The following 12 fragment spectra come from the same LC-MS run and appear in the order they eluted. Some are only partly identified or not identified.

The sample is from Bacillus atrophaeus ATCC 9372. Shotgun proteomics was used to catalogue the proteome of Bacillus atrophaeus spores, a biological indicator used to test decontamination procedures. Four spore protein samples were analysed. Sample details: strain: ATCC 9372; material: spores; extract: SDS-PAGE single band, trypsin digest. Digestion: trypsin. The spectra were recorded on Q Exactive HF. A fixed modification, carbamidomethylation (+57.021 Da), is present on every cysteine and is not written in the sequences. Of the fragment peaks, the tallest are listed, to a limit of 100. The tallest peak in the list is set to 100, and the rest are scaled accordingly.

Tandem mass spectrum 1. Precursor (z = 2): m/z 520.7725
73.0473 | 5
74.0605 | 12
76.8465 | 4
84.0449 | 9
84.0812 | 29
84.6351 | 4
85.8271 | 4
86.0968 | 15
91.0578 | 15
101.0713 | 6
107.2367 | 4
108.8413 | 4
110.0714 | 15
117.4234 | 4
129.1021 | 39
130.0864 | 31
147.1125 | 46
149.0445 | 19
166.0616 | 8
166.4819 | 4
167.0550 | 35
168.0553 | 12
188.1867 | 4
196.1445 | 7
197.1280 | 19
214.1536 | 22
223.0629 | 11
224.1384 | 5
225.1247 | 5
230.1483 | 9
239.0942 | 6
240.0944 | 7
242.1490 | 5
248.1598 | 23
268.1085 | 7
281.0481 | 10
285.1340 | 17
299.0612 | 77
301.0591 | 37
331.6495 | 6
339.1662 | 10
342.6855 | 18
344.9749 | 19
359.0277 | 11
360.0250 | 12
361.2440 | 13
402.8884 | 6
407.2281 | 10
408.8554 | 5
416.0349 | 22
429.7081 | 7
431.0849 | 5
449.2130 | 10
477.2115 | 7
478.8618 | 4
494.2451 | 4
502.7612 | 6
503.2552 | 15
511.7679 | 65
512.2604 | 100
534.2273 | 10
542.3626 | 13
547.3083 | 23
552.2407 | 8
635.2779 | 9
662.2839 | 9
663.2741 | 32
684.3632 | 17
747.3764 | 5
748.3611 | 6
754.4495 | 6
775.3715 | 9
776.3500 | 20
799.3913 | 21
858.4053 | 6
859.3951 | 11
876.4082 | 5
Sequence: QLDHGELTK
Conf.: 99%
Lower-ranked matches: -
Matched peaks:
74.0605	imm(T)
84.0449	imm(E-H2O)
84.0812	imm(K-NH3)
86.0968	imm(L/I)
101.0713	a(1)
110.0714	imm(H)
129.1021	y(1)-H2O
130.0864	y(1)-NH3
147.1125	y(1)
214.1536	a(2)
224.1384	b(2)-H2O
225.1247	b(2)-NH3
230.1483	y(2)-H2O
242.1490	b(2)
248.1598	y(2)
331.6495	b(6)-H2O^2
339.1662	b(3)-H2O
342.6855	y(6)^2
361.2440	y(3)
477.2115	b(4)-NH3
511.7679	precursor-H2O^2
512.2604	precursor-NH3^2
534.2273	b(5)-NH3
547.3083	y(5)
662.2839	b(6)-H2O
663.2741	b(6)-NH3
684.3632	y(6)
775.3715	b(7)-H2O
776.3500	b(7)-NH3
799.3913	y(7)

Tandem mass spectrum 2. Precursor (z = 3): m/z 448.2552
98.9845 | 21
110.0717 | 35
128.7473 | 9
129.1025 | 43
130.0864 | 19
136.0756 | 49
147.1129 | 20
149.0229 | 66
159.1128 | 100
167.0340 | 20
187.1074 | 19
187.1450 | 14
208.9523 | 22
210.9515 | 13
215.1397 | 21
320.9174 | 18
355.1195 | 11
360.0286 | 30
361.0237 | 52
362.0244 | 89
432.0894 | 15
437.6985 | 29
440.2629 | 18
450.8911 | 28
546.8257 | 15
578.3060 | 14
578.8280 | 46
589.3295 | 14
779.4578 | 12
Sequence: SVTLVHKGNIM[+15.9949]K
Conf.: 90%
Lower-ranked matches: -
Matched peaks:
110.0717	imm(H)
129.1025	y(1)-H2O
130.0864	y(1)-NH3
147.1129	y(1)
159.1128	a(2)
187.1074	b(2)
546.8257	y(10)-CH4SO^2
578.3060	y(5)
578.8280	y(10)^2
779.4578	y(7)-CH4SO

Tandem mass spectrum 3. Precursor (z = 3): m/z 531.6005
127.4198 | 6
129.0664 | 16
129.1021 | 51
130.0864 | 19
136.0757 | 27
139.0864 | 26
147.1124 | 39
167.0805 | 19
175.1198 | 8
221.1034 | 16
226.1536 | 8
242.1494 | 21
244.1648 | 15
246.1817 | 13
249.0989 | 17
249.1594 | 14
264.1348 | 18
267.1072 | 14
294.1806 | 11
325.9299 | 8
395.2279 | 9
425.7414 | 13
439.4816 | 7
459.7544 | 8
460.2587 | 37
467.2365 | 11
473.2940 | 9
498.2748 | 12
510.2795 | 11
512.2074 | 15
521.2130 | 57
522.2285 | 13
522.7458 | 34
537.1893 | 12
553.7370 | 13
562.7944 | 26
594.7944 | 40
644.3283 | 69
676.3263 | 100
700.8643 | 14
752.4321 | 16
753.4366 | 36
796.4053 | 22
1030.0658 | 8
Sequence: GAIYEGRPNGM[+15.9949]NAVK
Conf.: 90%
Lower-ranked matches: -
Matched peaks:
129.0664	b(2)
129.1021	y(1)-H2O
130.0864	y(1)-NH3
136.0757	imm(Y)
147.1124	y(1)
242.1494	b(3)
246.1817	y(2)
562.7944	y(11)-CH4SO^2
594.7944	y(11)^2
644.3283	y(12)-CH4SO^2
676.3263	y(12)^2

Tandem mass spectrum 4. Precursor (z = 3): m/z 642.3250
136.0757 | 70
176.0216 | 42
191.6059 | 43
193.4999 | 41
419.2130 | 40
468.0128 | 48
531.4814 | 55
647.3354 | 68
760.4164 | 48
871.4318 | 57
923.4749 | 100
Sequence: KGGHIYNTMYIADKEGK
Conf.: 90%
Lower-ranked matches: -
Matched peaks:
136.0757	imm(Y)
647.3354	y(6)
760.4164	y(7)
871.4318	b(8)
923.4749	y(8)

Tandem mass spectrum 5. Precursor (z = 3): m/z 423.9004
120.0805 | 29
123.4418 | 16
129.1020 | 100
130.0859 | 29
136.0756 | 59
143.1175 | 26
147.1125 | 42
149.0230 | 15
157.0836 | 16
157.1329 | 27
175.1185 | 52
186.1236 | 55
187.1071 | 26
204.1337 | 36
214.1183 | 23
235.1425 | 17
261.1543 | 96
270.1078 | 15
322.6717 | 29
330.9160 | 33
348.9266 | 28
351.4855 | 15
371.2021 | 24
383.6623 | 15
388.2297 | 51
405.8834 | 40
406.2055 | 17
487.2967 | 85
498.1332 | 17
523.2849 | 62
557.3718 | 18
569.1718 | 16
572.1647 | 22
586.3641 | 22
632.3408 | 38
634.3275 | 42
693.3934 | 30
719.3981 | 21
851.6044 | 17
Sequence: M[+15.9949]KTSLGLVYGGK
Conf.: 99%
Lower-ranked matches: -
Matched peaks:
129.1020	y(1)-H2O
130.0859	y(1)-NH3
136.0756	imm(Y)
147.1125	y(1)
186.1236	y(2)-H2O
187.1071	y(2)-NH3
204.1337	y(2)
261.1543	y(3)
406.2055	y(4)-H2O
523.2849	y(5)
634.3275	b(6)
693.3934	y(7)

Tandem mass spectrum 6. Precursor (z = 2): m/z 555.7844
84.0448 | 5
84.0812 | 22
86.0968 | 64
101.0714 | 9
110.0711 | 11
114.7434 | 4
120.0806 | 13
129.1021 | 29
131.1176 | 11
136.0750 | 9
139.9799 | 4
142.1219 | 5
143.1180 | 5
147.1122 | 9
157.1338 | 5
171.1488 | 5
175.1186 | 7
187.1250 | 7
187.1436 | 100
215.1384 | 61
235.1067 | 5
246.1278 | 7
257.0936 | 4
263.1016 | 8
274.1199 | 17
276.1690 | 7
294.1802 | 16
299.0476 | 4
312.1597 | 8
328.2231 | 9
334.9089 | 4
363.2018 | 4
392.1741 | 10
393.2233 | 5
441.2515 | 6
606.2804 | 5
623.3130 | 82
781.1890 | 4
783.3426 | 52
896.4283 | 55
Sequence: TIICPYSTR
Conf.: 99%
Lower-ranked matches: -
Matched peaks:
86.0968	imm(L/I)
136.0750	imm(Y)
175.1186	y(1)
187.1436	a(2)
215.1384	b(2)
246.1278	IC-CO internal
274.1199	IC internal
276.1690	y(2)
312.1597	y(5)^2
328.2231	b(3)
363.2018	y(3)
392.1741	y(6)^2
606.2804	y(5)-NH3
623.3130	y(5)
783.3426	y(6)
896.4283	y(7)

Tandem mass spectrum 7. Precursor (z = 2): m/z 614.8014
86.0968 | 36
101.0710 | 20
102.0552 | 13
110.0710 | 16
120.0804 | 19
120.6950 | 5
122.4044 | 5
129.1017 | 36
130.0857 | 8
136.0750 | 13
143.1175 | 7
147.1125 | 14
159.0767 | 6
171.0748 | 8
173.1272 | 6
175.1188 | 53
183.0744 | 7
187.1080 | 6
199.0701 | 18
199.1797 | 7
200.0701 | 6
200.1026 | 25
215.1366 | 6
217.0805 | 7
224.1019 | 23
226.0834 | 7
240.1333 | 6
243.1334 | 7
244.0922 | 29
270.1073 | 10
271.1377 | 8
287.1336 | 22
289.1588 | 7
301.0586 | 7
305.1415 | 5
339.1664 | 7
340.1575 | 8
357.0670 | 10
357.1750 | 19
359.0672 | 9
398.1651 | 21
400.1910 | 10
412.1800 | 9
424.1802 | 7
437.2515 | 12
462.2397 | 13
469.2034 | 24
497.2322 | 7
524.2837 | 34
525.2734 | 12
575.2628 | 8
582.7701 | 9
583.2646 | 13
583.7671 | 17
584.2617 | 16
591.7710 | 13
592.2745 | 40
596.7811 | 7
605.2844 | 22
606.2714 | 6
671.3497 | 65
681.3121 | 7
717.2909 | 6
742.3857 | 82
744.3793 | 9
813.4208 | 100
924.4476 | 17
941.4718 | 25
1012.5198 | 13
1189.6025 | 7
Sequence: ESAQAAFSYVR
Conf.: 99%
Lower-ranked matches: -
Matched peaks:
101.0710	imm(Q)
102.0552	a(1)
120.0804	imm(F)
136.0750	imm(Y)
159.0767	SA internal
175.1188	y(1)
199.0701	b(2)-H2O
200.1026	AQ internal
217.0805	b(2)
270.1073	b(3)-H2O
271.1377	AQA internal
287.1336	SAQ internal
398.1651	b(4)-H2O
437.2515	y(3)
462.2397	y(8)-H2O^2
469.2034	b(5)-H2O
524.2837	y(4)
671.3497	y(5)
742.3857	y(6)
813.4208	y(7)
924.4476	y(8)-NH3
941.4718	y(8)
1012.5198	y(9)

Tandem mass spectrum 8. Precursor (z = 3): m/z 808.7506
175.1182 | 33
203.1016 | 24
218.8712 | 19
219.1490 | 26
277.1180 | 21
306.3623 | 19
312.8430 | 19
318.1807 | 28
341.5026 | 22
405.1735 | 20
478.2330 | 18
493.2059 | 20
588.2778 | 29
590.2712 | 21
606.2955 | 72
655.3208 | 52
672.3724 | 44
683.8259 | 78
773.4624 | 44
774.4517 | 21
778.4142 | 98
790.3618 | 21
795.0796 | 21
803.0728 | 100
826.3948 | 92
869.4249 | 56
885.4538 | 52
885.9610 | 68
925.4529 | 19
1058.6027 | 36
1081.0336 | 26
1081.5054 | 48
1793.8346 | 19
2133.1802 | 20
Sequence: FVAIKVDREERPDVDSVYMR
Conf.: 90%
Lower-ranked matches: -
Matched peaks:
175.1182	y(1)
219.1490	a(2)
318.1807	b(3)
655.3208	y(5)
672.3724	b(11)^2
683.8259	y(11)^2
773.4624	b(7)
778.4142	b(13)^2
803.0728	precursor-NH3^3
826.3948	y(13)^2
869.4249	y(7)
885.4538	b(15)^2
885.9610	b(15)^2 M+1
1058.6027	b(9)
1081.0336	y(18)-NH3^2
1081.5054	y(9)

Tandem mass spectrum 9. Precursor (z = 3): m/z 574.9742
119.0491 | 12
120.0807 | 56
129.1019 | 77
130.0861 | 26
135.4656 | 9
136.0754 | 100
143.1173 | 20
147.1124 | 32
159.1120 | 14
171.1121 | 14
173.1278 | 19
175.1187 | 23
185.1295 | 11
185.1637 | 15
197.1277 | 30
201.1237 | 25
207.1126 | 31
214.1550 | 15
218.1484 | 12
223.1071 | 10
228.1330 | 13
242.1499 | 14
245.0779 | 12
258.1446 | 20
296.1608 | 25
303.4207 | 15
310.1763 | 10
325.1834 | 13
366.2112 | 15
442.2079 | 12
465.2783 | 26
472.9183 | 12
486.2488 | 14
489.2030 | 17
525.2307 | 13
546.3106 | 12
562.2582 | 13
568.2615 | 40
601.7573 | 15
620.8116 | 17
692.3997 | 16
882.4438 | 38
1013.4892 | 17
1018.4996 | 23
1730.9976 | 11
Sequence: QLAAVLNMSEEKVYK
Conf.: 90%
Lower-ranked matches: -
Matched peaks:
129.1019	y(1)-H2O
130.0861	y(1)-NH3
136.0754	imm(Y)
147.1124	y(1)
214.1550	a(2)
242.1499	b(2)
296.1608	b(3)-NH3
310.1763	y(2)
325.1834	y(5)-NH3^2
366.2112	b(4)-H2O
465.2783	b(5)-H2O
620.8116	y(10)^2
692.3997	b(7)-H2O
882.4438	y(7)
1013.4892	y(8)

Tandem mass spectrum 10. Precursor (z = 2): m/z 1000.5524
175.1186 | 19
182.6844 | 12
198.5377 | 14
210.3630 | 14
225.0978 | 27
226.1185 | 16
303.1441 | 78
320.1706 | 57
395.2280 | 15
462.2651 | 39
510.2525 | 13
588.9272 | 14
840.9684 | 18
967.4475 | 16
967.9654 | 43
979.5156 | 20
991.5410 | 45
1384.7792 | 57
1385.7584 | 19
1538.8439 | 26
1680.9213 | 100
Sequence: YRPQAPIVAVTVNESISR
Conf.: 60%
Lower-ranked matches: -
Matched peaks:
175.1186	y(1)
226.1185	PQ internal
303.1441	b(2)-NH3
320.1706	b(2)
462.2651	y(4)
840.9684	y(16)^2
991.5410	precursor-H2O^2
1384.7792	y(13)
1538.8439	b(14)
1680.9213	y(16)

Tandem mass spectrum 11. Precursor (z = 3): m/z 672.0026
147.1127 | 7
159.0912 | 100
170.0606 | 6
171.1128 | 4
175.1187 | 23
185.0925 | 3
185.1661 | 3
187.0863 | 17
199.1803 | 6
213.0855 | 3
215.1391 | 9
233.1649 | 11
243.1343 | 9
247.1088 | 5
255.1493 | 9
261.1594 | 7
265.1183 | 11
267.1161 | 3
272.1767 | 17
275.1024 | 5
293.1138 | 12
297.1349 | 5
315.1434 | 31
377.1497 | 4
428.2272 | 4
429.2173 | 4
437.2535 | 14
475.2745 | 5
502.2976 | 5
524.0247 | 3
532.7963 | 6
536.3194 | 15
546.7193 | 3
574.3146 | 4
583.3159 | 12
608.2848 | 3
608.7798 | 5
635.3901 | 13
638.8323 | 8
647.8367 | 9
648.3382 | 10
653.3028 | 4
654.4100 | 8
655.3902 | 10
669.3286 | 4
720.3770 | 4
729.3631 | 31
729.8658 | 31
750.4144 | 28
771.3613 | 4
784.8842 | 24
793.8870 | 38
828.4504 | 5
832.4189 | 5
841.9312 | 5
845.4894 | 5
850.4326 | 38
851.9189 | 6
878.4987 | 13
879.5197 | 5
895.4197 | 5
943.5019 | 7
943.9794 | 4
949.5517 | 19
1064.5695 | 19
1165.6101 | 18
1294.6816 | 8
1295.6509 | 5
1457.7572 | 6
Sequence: GAWLEYETDAKDVVYVR
Conf.: 99%
Lower-ranked matches: -
Matched peaks:
159.0912	imm(W)
175.1187	y(1)
215.1391	LE-CO internal
243.1343	LE internal
265.1183	EY-CO internal
275.1024	EY-H2O internal
293.1138	EY internal
297.1349	b(3)-H2O
315.1434	b(3)
428.2272	b(4)
437.2535	y(3)
475.2745	y(8)^2
532.7963	y(9)^2
536.3194	y(4)
574.3146	y(10)-H2O^2
583.3159	y(10)^2
635.3901	y(5)
638.8323	y(11)-H2O^2
647.8367	y(11)^2
648.3382	y(11)^2 M+1
729.3631	y(12)^2
729.8658	y(12)^2 M+1
750.4144	y(6)
784.8842	y(13)-H2O^2
793.8870	y(13)^2
841.9312	y(14)-NH3^2
850.4326	y(14)^2
878.4987	y(7)
949.5517	y(8)
1064.5695	y(9)
1165.6101	y(10)
1294.6816	y(11)

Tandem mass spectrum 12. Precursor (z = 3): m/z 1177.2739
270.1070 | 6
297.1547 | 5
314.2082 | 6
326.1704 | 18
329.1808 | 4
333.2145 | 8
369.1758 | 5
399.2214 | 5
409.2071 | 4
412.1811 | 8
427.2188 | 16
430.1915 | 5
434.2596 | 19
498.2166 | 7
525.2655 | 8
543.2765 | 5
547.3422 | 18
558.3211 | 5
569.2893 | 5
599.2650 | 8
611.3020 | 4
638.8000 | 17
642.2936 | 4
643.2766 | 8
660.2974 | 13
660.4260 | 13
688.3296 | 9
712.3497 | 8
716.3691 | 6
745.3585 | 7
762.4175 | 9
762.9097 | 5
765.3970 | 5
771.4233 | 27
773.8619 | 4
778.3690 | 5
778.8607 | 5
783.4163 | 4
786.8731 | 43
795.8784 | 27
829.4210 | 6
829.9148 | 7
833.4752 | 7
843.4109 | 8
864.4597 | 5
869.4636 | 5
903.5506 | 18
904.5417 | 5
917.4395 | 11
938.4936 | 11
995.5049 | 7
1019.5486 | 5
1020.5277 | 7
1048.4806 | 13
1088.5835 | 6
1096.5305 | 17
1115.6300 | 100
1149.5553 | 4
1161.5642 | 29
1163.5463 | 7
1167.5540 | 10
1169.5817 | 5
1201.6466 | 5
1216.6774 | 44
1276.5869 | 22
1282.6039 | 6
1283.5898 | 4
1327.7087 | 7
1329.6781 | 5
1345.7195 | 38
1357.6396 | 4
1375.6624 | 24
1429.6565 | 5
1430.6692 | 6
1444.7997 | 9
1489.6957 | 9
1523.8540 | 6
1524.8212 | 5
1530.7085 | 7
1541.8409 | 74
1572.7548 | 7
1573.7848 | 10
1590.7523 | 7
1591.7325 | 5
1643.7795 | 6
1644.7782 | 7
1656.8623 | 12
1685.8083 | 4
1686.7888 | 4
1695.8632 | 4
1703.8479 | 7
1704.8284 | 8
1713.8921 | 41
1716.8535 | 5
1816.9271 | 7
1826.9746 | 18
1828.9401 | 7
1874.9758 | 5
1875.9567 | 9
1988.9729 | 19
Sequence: TAMENLKEMIDVNTIIGDPVETPDGSVILTVSK
Conf.: 99%
Lower-ranked matches: -
Matched peaks:
270.1070	GDP internal
314.2082	LTV internal
326.1704	PVE internal
329.1808	NTI internal
333.2145	y(3)
369.1758	GDPV internal
399.2214	IIGD internal
427.2188	PVET internal
430.1915	DVNT internal
434.2596	y(4)
547.3422	y(5)
558.3211	y(11)^2
569.2893	PDGSVI internal
638.8000	b(11)^2
642.2936	b(6)-H2O
643.2766	b(6)-NH3
660.2974	b(6)
660.4260	y(6)
688.3296	b(12)^2
745.3585	b(13)^2
762.4175	y(15)-H2O^2
762.9097	y(15)-NH3^2
771.4233	y(15)^2
786.8731	b(14)-H2O^2
795.8784	b(14)^2
843.4109	b(15)-H2O^2
903.5506	y(9)
917.4395	b(8)
1048.4806	b(9)
1115.6300	y(11)
1161.5642	b(10)
1216.6774	y(12)
1276.5869	b(11)
1327.7087	y(13)-H2O
1345.7195	y(13)
1357.6396	b(12)-H2O
1375.6624	b(12)
1444.7997	y(14)
1489.6957	b(13)
1523.8540	y(15)-H2O
1524.8212	y(15)-NH3
1541.8409	y(15)
1572.7548	b(14)-H2O
1590.7523	b(14)
1656.8623	y(16)
1685.8083	b(15)-H2O
1686.7888	b(15)-NH3
1695.8632	y(17)-H2O
1703.8479	b(15)
1713.8921	y(17)
1816.9271	b(16)
1826.9746	y(18)
1988.9729	b(18)